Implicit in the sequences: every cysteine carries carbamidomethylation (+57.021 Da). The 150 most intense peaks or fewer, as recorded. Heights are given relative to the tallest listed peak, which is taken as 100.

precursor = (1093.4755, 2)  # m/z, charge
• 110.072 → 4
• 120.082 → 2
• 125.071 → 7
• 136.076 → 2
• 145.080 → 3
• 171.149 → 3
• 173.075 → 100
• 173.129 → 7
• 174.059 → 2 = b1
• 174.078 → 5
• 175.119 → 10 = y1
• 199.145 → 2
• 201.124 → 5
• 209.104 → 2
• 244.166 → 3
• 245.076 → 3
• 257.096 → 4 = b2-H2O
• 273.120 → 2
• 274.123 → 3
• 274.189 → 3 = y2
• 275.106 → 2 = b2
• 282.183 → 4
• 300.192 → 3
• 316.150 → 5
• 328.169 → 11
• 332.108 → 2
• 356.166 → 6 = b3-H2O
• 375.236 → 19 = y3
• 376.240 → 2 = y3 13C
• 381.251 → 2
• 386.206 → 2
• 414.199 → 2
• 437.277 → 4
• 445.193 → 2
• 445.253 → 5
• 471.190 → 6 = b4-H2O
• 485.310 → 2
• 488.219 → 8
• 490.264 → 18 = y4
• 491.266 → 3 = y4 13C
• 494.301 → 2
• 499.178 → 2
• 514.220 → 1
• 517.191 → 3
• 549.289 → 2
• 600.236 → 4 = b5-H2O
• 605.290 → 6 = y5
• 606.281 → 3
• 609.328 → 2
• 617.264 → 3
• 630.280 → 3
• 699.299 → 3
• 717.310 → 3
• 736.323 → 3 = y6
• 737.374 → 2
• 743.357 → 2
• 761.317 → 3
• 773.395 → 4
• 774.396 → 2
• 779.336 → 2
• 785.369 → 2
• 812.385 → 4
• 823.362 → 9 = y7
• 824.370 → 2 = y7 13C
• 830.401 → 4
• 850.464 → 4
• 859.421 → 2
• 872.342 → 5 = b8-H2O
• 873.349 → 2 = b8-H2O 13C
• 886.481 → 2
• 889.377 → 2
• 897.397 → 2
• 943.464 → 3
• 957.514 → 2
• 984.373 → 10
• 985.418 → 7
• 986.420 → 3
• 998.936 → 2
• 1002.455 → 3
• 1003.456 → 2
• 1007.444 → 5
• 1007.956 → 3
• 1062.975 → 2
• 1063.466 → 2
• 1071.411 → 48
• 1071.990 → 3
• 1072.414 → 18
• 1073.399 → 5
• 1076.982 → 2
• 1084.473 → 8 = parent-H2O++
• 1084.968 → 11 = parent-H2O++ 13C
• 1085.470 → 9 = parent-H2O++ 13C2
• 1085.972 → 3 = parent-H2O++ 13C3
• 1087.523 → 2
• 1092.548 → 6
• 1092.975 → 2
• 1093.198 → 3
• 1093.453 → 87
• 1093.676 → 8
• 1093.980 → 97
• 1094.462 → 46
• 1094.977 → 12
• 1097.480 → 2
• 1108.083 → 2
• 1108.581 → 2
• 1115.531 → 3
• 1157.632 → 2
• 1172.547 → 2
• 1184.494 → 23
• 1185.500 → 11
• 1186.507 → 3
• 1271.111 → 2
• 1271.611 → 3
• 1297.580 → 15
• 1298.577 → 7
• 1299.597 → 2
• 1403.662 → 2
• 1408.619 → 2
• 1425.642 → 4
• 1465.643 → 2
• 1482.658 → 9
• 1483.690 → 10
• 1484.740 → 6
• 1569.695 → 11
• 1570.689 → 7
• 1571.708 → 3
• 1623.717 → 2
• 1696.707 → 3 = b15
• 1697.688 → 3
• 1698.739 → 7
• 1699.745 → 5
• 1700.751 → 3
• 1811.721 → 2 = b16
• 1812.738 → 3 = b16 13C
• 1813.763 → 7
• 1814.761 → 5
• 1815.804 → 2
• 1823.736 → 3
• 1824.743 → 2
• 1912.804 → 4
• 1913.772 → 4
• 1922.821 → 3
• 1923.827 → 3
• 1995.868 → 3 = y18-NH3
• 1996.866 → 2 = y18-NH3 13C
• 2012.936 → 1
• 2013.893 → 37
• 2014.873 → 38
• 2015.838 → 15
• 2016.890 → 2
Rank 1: (+42.01)-MTVDESGQLISCSMDDTVR
Assignment confidence: secure
Modified residues: acetylation on the N-terminus
Chemical formula: C86H144N24O36S3
Monoisotopic mass: 2184.9337 Da
Precursor mass error: +1.2 ppm
Explained intensity: 14%

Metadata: Sample organism: Homo sapiens. The proteins had been digested by trypsin. How were the ions fragmented? By HCD.